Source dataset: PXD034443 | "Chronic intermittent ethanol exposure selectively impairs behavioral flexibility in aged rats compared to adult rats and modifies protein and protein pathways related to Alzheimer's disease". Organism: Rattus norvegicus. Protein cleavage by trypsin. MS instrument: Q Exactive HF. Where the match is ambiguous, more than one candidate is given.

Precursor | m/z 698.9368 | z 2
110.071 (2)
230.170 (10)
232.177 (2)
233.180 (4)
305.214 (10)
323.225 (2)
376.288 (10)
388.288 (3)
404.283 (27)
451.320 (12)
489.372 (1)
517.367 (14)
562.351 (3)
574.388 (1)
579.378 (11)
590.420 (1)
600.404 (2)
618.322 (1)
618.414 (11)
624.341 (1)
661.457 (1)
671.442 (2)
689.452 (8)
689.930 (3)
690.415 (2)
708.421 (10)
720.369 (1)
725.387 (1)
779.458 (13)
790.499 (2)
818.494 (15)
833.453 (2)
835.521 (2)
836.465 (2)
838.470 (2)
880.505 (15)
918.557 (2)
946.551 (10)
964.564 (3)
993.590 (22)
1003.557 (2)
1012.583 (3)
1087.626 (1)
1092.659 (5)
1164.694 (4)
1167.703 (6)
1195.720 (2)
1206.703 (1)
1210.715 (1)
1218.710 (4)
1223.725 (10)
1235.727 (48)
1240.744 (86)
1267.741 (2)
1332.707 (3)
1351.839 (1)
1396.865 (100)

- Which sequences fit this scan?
  [TMTpro]-VLTAEQK[TMTpro]
Confidence: firm

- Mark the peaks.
  m/z 451.32: y1
m/z 579.38: y2
m/z 708.42: y3
m/z 779.46: y4
m/z 880.51: y5
m/z 993.59: y6
m/z 404.28: b1
m/z 517.37: b2
m/z 618.41: b3
m/z 689.45: b4
m/z 818.49: b5
m/z 946.55: b6
m/z 562.35: y2-NH3
m/z 690.42: y3-H2O
m/z 600.40: b3-H2O
m/z 671.44: b4-H2O
m/z 376.29: a1
m/z 489.37: a2
m/z 590.42: a3
m/z 661.46: a4
m/z 790.50: a5
m/z 918.56: a6
m/z 689.93: prec-H2O^2+
m/z 1396.87: prec
m/z 305.21: whole tag

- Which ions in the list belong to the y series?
  y1, y2, y3, y4, y5 and y6.